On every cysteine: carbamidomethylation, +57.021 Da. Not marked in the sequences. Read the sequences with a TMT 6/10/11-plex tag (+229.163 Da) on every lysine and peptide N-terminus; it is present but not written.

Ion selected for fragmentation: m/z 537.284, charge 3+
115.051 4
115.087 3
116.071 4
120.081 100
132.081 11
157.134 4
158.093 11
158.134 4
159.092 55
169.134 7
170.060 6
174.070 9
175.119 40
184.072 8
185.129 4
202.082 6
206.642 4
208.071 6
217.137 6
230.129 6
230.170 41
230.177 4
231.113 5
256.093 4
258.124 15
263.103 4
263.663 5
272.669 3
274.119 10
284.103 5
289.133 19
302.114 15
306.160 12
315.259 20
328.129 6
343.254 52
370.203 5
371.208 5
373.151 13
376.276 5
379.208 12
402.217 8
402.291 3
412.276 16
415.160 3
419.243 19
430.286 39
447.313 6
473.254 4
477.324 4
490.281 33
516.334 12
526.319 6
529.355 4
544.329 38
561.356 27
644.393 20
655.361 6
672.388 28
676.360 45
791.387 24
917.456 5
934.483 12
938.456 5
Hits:
  ISNQFDWALMR (prob. 0.99)
Modifications: only the fixed ones
Intensity explained: 82%
Bonds covered: 10 of 10
From protein: Leucine-rich PPR motif-containing protein, mitochondrial (LRPPRC, P42704)
Protein positions: 79-89
Measured neutral mass: 1608.830 Da
Fragment ions:
Imm-F	120.08
Imm-W	159.09
b(1)	343.25
y(5)	676.36
tag ion	230.17
y(1)	175.12
b(2)	430.29
b(3)	544.33
y(4)	490.28
b(4)	672.39
y(6)	791.39
a(4)	644.39
a(1)	315.26
y(2)-NH3	289.13
y(3)	419.24
b(2)-H2O	412.28
int WA	258.12
int DW	302.11
int DWA	373.15
b(6)	934.48
y(2)	306.16
a(3)	516.33
y(1)-NH3	158.09
int DW-CO	274.12
y(3)-NH3	402.22
int SN-H2O	184.07
int WA-CO	230.13
b(4)-NH3	655.36
b(3)-H2O	526.32
int SN	202.08
int WAL	371.21
y(7)	938.46
b(6)-NH3	917.46
int AL	185.13
int FD	263.10
int AL-CO	157.13
y(4)-NH3	473.25
a(2)	402.29

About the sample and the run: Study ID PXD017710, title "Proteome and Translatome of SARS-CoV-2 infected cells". Sample: Homo sapiens. Experimental condition: run type: fraction series; material: cells; fraction: 7. Proteins were digested with trypsin. Setup: Q Exactive HF, HCD.